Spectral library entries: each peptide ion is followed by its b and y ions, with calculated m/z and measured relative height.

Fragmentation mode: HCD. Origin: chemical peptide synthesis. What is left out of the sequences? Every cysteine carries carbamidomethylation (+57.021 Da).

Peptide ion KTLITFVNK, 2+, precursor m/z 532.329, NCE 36
147.1128 [35.9] "y1" | 230.1499 [20.5] "b2" | 261.1557 [100.0] "y2" | 343.2340 [7.7] "b3" | 360.2242 [43.6] "y3"
456.3181 [12.8] "b4" | 507.2926 [30.8] "y4" | 557.3657 [10.3] "b5" | 608.3402 [74.4] "y5" | 704.4341 [18.0] "b6"
721.4243 [46.2] "y6" | 803.5026 [10.3] "b7" | 834.5084 [56.4] "y7" | 917.5455 [12.8] "b8" | 935.5560 [56.4] "y8"

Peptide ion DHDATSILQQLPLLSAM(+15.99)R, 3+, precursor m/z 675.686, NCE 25
253.0931 [2.0] "b2" | 370.6641 [3.0] "b7++" | 393.1915 [1.0] "y3" | 402.2258 [29.0] "y7++" | 427.2061 [14.0] "b8++"
439.1572 [2.0] "b4" | 458.7679 [4.0] "y8++" | 480.2235 [7.0] "y4" | 491.2354 [14.0] "b9++" | 540.2049 [2.0] "b5"
555.2647 [22.0] "b10++" | 586.8264 [1.0] "y10++" | 593.3076 [6.0] "y5" | 611.8068 [16.0] "b11++" | 627.2369 [5.0] "b6"
706.3916 [2.0] "y6" | 740.3210 [16.0] "b7" | 803.4444 [100.0] "y7" | 853.4050 [18.0] "b8" | 916.5284 [8.0] "y8"
981.4636 [7.0] "b9" | 1044.5870 [8.0] "y9" | 1109.5222 [16.0] "b10" | 1172.6456 [1.0] "y10" | 1222.6062 [10.0] "b11"

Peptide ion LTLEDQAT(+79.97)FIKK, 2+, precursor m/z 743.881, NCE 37
147.1128 [31.0] "y1" | 215.1390 [100.0] "b2" | 275.2078 [35.0] "y2" | 388.2918 [15.0] "y3" | 535.3602 [25.0] "y4"
700.3512 [6.0] "b6" | 1030.4969 [9.0] "y8"

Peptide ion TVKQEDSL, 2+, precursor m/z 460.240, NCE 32
132.1019 [65.0] "y1" | 201.1234 [41.0] "b2" | 219.1339 [37.0] "y2" | 351.1768 [9.0] "b6++" | 457.2769 [13.0] "b4"
586.3195 [13.0] "b5" | 591.2620 [8.0] "y5" | 701.3464 [53.0] "b6" | 719.3570 [100.0] "y6" | 788.3785 [12.0] "b7"
818.4254 [8.0] "y7"

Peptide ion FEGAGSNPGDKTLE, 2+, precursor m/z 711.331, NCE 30
148.0604 [18.0] "y1" | 261.1445 [12.0] "y2" | 277.1183 [52.0] "b2" | 334.1397 [38.0] "b3" | 405.1768 [7.0] "b4"
490.2871 [8.0] "y4" | 581.2622 [9.0] "b12++" | 662.3356 [7.0] "y6" | 663.2733 [9.0] "b7" | 759.3883 [100.0] "y7"
873.4312 [12.0] "y8" | 960.4633 [10.0] "y9" | 1017.4847 [26.0] "y10" | 1088.5219 [9.0] "y11" | 1145.5433 [29.0] "y12"
1161.5171 [8.0] "b12"

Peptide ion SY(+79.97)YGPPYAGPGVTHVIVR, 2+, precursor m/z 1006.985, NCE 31
175.1190 [10.0] "y1" | 274.1874 [5.0] "y2" | 331.0690 [13.0] "b2" | 387.2714 [9.0] "y3" | 486.3398 [4.0] "y4"
494.1323 [5.0] "b3" | 551.1537 [5.0] "b4" | 623.3987 [7.0] "y5" | 634.8591 [1.0] "y12++" | 648.2065 [3.0] "b5"
683.3855 [7.0] "y13++" | 724.4464 [12.0] "y6" | 731.9119 [100.0] "y14++" | 760.4226 [21.0] "y15++" | 841.9543 [10.0] "y16++"
880.5363 [1.0] "y8" | 908.3226 [4.0] "b7" | 977.5891 [27.0] "y9" | 979.3597 [8.0] "b8" | 1034.6106 [61.0] "y10"
1105.6477 [32.0] "y11" | 1268.7109 [11.0] "y12" | 1365.7638 [29.0] "y13" | 1462.8165 [5.0] "y14" | 1519.8380 [6.0] "y15"

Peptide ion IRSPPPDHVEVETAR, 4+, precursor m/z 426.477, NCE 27
174.1055 [3.0] "y3++" | 175.1190 [14.0] "y1" | 179.1159 [2.0] "b3++" | 227.6423 [21.0] "b4++" | 246.1561 [11.0] "y2"
270.1924 [8.0] "b2" | 276.1686 [2.0] "b5++" | 347.2037 [43.0] "y3" | 357.2245 [36.0] "b3" | 376.8647 [2.0] "b10+++"
417.2106 [3.0] "y11+++" | 450.7379 [20.0] "b8++" | 454.2773 [10.0] "b4" | 470.7460 [30.0] "y8++" | 476.2463 [19.0] "y4"
500.2722 [15.0] "b9++" | 528.2595 [12.0] "y9++" | 530.6059 [4.0] "y14+++" | 564.7935 [66.0] "b10++" | 575.3148 [10.0] "y5"
576.7858 [100.0] "y10++" | 614.3276 [26.0] "b11++" | 625.3122 [26.0] "y11++" | 678.8489 [4.0] "b12++" | 704.3574 [25.0] "y6"
763.4097 [5.0] "b7" | 803.4258 [14.0] "y7" | 940.4847 [4.0] "y8" | 1055.5116 [2.0] "y9"

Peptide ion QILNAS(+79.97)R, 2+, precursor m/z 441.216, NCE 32
175.1190 [100.0] "y1" | 242.1499 [44.0] "b2" | 342.1173 [8.0] "y2" | 527.1973 [43.0] "y4" | 640.2814 [30.0] "y5"